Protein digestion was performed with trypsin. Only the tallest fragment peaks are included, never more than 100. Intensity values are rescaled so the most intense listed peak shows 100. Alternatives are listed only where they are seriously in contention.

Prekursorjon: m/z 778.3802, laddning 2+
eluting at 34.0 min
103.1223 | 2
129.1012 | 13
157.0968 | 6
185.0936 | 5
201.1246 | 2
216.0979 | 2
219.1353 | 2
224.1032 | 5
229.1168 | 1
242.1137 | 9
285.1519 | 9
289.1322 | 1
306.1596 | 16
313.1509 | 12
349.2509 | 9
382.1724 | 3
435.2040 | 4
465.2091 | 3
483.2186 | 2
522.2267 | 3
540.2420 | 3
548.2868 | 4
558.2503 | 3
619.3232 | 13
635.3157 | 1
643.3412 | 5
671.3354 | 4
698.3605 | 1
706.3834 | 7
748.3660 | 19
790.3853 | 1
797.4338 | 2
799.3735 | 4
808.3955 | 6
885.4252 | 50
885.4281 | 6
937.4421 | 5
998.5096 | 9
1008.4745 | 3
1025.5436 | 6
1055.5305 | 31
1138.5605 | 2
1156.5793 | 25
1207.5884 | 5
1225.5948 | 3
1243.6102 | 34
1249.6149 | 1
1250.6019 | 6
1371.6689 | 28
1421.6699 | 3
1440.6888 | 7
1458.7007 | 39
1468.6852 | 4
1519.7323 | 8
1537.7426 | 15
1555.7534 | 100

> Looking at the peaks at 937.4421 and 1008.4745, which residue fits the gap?
Peak-to-peak difference 71.0324; matches alanine (A), residue mass 71.0371.

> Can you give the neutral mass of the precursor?
1554.746 Da, which is the difference m/z − 1.00728 multiplied by 2.

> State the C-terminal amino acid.
R (arginine).

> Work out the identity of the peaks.
157.0968: a2; 185.0936: b2; 216.0979: SGA internal; 224.1032: b3-H2O; 242.1137: b3; 289.1322: y2-NH3; 306.1596: y2; 313.1509: b4; 382.1724: b5-H2O; 435.2040: y3; 483.2186: b6-H2O; 540.2420: b7-H2O; 548.2868: y4; 558.2503: b7; 619.3232: y5; 643.3412: a8; 671.3354: b8; 748.3660: y6; 790.3853: b9-H2O; 808.3955: b9; 885.4252: y7; 937.4421: b10; 998.5096: y8; 1008.4745: b11; 1055.5305: y9; 1138.5605: y10-H2O; 1156.5793: y10; 1225.5948: y11-H2O; 1243.6102: y11; 1250.6019: b13; 1371.6689: y13; 1440.6888: y14-H2O; 1458.7007: y14; 1555.7534: prec

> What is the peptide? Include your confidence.
  PSGASTGIHEALEMR | 0.99

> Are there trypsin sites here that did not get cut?
Count: 0.

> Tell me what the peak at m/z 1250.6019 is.
The annotation at m/z 1250.6019 is b13, which stands for the first 13 residues (PSGASTGIHEALE), charge 1+.

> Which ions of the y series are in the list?
y2, y3, y4, y5, y6, y7, y8, y9, y10, y11, y13 and y14.

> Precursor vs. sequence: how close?
Theoretical m/z 778.3803; mass error -0.1 ppm.